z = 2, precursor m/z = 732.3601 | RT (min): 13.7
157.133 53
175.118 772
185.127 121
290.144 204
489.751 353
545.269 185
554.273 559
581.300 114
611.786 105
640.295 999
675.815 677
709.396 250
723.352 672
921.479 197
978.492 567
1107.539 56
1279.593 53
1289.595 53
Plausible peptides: {"LAGEDGPDKYKDR": "95%"}
Precursor error: +0.3 ppm
Explained intensity: 87%
Bond coverage: 10 of 12
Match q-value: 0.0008
Fragment annotation: {"175.118": "y(1)+", "290.144": "y(2)+", "581.300": "y(4)+", "709.396": "y(5)+", "921.479": "y(7)+", "978.492": "y(8)+", "489.751": "y(8)++", "611.786": "y(10)++", "1279.593": "y(11)+", "675.815": "y(12)++", "185.127": "b(2)+", "640.295": "b(7)+", "1289.595": "b(12)+", "157.133": "a(2)+", "723.352": "parent-H2O++"}

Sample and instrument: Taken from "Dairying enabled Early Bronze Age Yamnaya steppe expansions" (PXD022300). Recorded for this sample: organism: Homo sapiens; material: dental calculus (ancient). The digestion used trypsin. The mass spectrometer used for acquisition was Q Exactive HF.